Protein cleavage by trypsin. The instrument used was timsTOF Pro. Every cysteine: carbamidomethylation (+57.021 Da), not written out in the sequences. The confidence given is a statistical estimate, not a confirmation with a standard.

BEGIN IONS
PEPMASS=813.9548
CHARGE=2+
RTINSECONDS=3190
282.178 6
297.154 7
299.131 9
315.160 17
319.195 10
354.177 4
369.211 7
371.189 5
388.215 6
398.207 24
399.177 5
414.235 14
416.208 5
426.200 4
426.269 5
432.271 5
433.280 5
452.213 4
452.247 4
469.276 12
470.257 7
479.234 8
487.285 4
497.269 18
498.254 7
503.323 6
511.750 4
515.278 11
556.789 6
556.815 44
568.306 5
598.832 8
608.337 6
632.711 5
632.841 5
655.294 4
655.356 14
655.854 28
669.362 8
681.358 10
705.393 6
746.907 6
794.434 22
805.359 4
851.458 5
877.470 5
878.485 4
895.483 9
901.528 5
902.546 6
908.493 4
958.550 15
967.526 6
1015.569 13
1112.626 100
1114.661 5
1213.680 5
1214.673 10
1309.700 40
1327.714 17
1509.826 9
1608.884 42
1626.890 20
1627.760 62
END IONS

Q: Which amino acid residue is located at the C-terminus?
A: K, that is, lysine.

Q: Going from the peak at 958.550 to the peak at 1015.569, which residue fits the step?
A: It works out to 57.019, which fits glycine (G) (residue mass 57.021).

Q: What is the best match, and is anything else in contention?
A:
1. VTVNTPGGSPTLAITAK, 0.99

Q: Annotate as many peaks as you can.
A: y3 at 319.195; y5 at 503.323; y9 at 901.528; y10 at 958.550; y11 at 1015.569; y12 at 1112.626; y12 2+ at 556.815; y13 at 1213.680; y14 at 1327.714; b4 at 414.235; b5 at 515.278; y13-NH3 2+ at 598.832; y14-H2O at 1309.700; y14-H2O 2+ at 655.356; y14-NH3 2+ at 655.854; y16-H2O at 1509.826; b3-H2O at 282.178; b5-H2O at 497.269; b5-NH3 at 498.254; a5 at 487.285; precursor at 1626.890; int(PGGS) at 299.131

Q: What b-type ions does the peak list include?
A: b4 and b5.

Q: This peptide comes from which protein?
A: Complement component c3a, duplicate 6 (A0A8C2AG39, Cyprinus carpio), residues 405 to 421; it is shared, with other genes numbering 5.